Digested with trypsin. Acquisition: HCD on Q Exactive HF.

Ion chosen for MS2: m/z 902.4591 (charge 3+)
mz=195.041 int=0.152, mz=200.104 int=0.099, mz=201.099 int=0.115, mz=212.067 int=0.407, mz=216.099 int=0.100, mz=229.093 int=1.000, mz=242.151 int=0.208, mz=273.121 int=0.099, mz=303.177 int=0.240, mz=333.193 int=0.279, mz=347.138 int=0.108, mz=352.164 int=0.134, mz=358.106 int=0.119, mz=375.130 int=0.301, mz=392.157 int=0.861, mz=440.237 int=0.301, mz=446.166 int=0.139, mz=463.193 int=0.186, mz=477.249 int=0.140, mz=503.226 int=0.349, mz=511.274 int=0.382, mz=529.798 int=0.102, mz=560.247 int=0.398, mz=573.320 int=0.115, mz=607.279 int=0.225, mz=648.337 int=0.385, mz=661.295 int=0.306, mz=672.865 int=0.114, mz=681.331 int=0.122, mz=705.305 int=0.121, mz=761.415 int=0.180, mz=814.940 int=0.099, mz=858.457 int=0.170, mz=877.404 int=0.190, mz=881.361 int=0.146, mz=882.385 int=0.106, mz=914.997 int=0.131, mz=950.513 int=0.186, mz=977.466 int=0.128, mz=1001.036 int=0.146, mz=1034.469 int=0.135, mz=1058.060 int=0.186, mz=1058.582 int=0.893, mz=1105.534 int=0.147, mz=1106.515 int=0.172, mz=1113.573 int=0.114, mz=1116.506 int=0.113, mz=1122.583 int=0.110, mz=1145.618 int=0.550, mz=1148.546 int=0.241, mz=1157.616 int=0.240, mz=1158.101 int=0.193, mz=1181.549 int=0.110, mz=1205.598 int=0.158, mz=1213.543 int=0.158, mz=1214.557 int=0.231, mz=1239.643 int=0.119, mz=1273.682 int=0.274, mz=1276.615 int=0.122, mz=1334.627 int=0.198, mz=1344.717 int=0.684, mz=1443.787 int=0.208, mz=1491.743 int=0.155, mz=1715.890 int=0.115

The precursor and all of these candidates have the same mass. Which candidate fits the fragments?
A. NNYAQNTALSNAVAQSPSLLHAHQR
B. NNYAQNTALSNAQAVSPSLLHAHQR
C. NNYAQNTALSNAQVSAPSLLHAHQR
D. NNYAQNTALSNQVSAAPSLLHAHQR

A fits best.

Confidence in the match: 99%
Annotation:
int(AQ) 200.104
a2 201.099
b2-NH3 212.067
int(NT) 216.099
b2 229.093
int(AVA) 242.151
int(SNA) 273.121
y2 303.177
b3-NH3 375.130
b3 392.157
y3 440.237
b4-NH3 446.166
b4 463.193
y4 511.274
y9++ 529.798
y10++ 573.320
y5 648.337
y12++ 672.865
b6 705.305
y6 761.415
y15++ 814.940
y16++ 858.457
y17++ 914.997
y18++ 950.513
y19++ 1001.036
y20++ 1058.060
y9 1058.582
y21-NH3++ 1113.573
y10 1145.618
y22++ 1157.616
y11 1273.682
y12 1344.717
y13 1443.787
y16 1715.890